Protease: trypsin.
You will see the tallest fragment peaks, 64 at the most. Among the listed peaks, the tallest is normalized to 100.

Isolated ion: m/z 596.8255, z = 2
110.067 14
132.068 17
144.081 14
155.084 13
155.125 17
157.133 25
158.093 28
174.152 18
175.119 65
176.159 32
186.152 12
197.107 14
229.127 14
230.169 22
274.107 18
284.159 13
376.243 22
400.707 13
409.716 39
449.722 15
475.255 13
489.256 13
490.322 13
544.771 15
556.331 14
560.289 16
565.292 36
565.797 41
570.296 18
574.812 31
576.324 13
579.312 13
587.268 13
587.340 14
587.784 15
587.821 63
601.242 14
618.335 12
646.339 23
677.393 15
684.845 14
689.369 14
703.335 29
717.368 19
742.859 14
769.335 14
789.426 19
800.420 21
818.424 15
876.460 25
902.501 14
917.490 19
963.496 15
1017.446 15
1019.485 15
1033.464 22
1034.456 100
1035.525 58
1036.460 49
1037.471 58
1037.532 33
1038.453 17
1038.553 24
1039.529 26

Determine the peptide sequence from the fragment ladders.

Converting the precursor at m/z 596.8255 (2+) to neutral mass gives 1191.636 Da.

y series, read from the C-terminus, beginning at water plus a proton (19.018):
y1 175.119: +156.101 = R
y 789.426: +614.307 = a stretch of undetermined residues
y 876.460: +87.034 = S
The gap from the last y ion to the whole peptide (MH+) is 316.18, which corresponds to S with the terminal +229.16

b ions read from the N-terminal end; the starting point is a proton (1.007):
b 646.339: +645.332 = a stretch of undetermined residues
b 717.368: +71.029 = A
b 818.424: +101.056 = T
b 917.490: +99.066 = V
How far from the last b ion to MH+ minus water? 257.14 = a gap that may be R + T (this step gives no order)

From b 646.339, y 789.426 and the neutral mass: 242.11 = a gap that may be E + L/I, or N + Q (this step gives no order)
From b 917.490, y 175.119 and the neutral mass: 101.04 = T

Putting the steps together: [TMT6plex]-SS<gap 242.11>ATVTR. This is not a full sequence.

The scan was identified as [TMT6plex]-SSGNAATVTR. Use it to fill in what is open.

242.11 = GNA (calculated 242.102)
The whole peptide comes to 1191.641 Da, against 1191.636 measured.

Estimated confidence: 99%
Fragment ions: 158.093 (y1-NH3+), 175.119 (y1+), 376.243 (a2+), 587.821 (prec-H2O++), 646.339 (b5+), 717.368 (b6+), 789.426 (y8+), 800.420 (b7-H2O+), 818.424 (b7+), 876.460 (y9+), 917.490 (b8+)